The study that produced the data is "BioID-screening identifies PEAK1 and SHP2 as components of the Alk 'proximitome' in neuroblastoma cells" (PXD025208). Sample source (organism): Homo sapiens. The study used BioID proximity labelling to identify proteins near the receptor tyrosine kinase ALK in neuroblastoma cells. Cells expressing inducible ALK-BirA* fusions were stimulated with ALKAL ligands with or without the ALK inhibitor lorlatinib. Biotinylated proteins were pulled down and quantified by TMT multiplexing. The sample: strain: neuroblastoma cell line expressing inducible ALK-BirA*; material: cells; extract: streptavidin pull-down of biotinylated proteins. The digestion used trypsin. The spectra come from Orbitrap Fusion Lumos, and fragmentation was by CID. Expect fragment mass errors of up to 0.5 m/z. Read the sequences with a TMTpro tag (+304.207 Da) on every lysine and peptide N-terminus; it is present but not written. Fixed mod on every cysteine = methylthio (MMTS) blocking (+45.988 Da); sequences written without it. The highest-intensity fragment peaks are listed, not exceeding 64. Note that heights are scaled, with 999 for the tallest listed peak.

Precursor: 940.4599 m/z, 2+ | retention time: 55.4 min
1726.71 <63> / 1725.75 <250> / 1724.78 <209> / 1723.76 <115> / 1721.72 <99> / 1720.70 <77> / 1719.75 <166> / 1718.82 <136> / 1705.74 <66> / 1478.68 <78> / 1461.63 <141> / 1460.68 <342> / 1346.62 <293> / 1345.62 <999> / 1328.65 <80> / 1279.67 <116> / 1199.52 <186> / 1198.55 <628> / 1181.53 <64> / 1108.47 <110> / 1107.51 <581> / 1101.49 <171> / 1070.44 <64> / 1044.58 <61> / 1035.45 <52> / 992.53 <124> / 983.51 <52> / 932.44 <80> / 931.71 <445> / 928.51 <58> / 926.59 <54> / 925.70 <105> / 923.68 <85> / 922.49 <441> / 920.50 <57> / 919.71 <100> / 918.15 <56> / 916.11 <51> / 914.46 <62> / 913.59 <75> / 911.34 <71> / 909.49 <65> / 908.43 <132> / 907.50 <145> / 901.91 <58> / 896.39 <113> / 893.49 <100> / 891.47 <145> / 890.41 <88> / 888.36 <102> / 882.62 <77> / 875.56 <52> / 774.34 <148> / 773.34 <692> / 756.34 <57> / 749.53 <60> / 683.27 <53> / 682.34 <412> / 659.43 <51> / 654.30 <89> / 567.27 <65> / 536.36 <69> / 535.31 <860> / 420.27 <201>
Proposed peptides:
- DDFPGGVDNQELNR, 99%
Error: +1.1 ppm
Bonds covered: 11 of 13
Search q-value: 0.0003
Source protein: Chromodomain-helicase-DNA-binding protein 7 (CHD7, Q9P2D1)
Protein positions: 618-631
Taxon: Homo sapiens
Peaks accounted for:
1726.71 <63> unassigned / 1725.75 <250> unassigned / 1724.78 <209> unassigned / 1723.76 <115> unassigned / 1721.72 <99> unassigned / 1720.70 <77> unassigned / 1719.75 <166> unassigned / 1718.82 <136> unassigned / 1705.74 <66> b13 / 1478.68 <78> b11 / 1461.63 <141> unassigned / 1460.68 <342> y13 / 1346.62 <293> y12 13C / 1345.62 <999> y12 / 1328.65 <80> y12-NH3 / 1279.67 <116> unassigned / 1199.52 <186> y11 13C / 1198.55 <628> y11 / 1181.53 <64> y11-NH3 / 1108.47 <110> b8 13C / 1107.51 <581> b8 / 1101.49 <171> y10 / 1070.44 <64> unassigned / 1044.58 <61> y9 / 1035.45 <52> unassigned / 992.53 <124> b7 / 983.51 <52> unassigned / 932.44 <80> prec-NH3 2+ / 931.71 <445> prec-H2O 2+ / 928.51 <58> unassigned / 926.59 <54> unassigned / 925.70 <105> unassigned / 923.68 <85> unassigned / 922.49 <441> unassigned / 920.50 <57> unassigned / 919.71 <100> unassigned / 918.15 <56> unassigned / 916.11 <51> unassigned / 914.46 <62> unassigned / 913.59 <75> unassigned / 911.34 <71> unassigned / 909.49 <65> unassigned / 908.43 <132> unassigned / 907.50 <145> unassigned / 901.91 <58> unassigned / 896.39 <113> unassigned / 893.49 <100> b6 / 891.47 <145> unassigned / 890.41 <88> unassigned / 888.36 <102> y7 / 882.62 <77> unassigned / 875.56 <52> b6-H2O / 774.34 <148> y6 13C / 773.34 <692> y6 / 756.34 <57> y6-NH3 / 749.53 <60> unassigned / 683.27 <53> b3 13C / 682.34 <412> b3 / 659.43 <51> y5 / 654.30 <89> a3 / 567.27 <65> unassigned / 536.36 <69> b2 13C / 535.31 <860> b2 / 420.27 <201> b1